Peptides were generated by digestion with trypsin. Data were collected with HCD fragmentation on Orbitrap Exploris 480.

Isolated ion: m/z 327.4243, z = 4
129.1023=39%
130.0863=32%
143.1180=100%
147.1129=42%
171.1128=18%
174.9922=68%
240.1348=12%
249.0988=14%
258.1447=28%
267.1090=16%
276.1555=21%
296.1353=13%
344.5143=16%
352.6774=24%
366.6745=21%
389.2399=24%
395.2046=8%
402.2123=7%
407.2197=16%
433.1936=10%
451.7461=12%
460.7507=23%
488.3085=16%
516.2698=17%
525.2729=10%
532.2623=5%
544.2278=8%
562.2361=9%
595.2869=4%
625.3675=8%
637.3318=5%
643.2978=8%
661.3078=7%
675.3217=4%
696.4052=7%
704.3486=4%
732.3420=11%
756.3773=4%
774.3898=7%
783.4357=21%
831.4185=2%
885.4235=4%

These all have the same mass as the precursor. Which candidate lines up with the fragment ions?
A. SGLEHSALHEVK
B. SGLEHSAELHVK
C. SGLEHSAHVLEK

C
A count of matched b and y ions gives 8 for A, 8 for B and 13 for C.

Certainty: firm, 99%
Fragment assignments: 129.1023 y1-H2O, 130.0863 y1-NH3, 143.1180 int. GL-CO, 147.1129 y1, 171.1128 int. GL, 240.1348 b3-H2O, 249.0988 int. EH-H2O, 258.1447 b3, 267.1090 int. EH, 276.1555 y2, 296.1353 int. HSA, 344.5143 b10+++, 389.2399 y3, 395.2046 int. SAHV, 407.2197 y11+++, 433.1936 int. HSAH, 451.7461 y8-H2O++, 460.7507 y8++, 488.3085 y4, 516.2698 b10++, 525.2729 y9++, 625.3675 y5, 696.4052 y6, 783.4357 y7